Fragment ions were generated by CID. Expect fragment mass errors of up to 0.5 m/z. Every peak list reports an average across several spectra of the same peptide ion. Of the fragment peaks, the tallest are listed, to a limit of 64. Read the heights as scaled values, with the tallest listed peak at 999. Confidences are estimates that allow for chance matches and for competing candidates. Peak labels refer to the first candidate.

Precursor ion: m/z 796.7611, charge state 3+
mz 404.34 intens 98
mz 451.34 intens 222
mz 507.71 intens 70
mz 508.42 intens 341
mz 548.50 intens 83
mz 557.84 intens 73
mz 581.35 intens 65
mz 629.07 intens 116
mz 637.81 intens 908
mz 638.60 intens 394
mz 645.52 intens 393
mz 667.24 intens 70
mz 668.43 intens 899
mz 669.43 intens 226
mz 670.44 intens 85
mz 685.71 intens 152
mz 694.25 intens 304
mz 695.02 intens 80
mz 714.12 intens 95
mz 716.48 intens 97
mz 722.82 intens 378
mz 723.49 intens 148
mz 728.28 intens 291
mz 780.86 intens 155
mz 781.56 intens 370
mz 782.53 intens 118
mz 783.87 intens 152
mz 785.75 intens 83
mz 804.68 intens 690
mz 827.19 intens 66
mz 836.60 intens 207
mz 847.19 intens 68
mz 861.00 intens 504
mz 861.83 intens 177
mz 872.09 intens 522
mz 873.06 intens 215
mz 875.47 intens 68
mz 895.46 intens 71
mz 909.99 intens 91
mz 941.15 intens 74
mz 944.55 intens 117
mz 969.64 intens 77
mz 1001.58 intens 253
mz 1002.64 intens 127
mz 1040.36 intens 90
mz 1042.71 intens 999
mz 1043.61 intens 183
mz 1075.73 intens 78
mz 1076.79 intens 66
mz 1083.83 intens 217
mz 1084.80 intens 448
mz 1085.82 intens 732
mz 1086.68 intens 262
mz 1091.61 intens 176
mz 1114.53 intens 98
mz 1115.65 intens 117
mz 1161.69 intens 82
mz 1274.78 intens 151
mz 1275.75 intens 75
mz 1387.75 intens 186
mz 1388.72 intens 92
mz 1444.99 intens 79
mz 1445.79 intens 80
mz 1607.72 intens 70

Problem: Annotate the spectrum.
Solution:
451.34 y1
508.42 y2
668.43 y3
781.56 y4
944.55 y5
1001.58 y6
1114.53 y7
557.84 y7(2+)
404.34 b1
875.47 b5
1161.69 b8
581.35 b8(2+)
1274.78 b9
637.81 b9(2+)
1387.75 b10
694.25 b10(2+)
1444.99 b11
722.82 b11(2+)
1607.72 b12
804.68 b12(2+)
861.00 b13(2+)
941.15 b14(2+)
969.64 b15(2+)
629.07 b9-18(2+)
714.12 b11-18(2+)
669.43 y3 13C
782.53 y4 13C
1002.64 y6 13C
1275.75 b9 13C
1388.72 b10 13C

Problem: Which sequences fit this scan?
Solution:
1) [+304.2054]-VDLENGDNILGYIC[+57.0215]GK[+304.2054]: almost certain

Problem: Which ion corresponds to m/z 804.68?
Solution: The peak at m/z 804.68 is assigned to b12(2+), which represents the first 12 residues (VDLENGDNILGY), charge 2+.

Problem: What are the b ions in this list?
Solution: b1, b5, b8, b9, b10, b11, b12, b13, b14 and b15.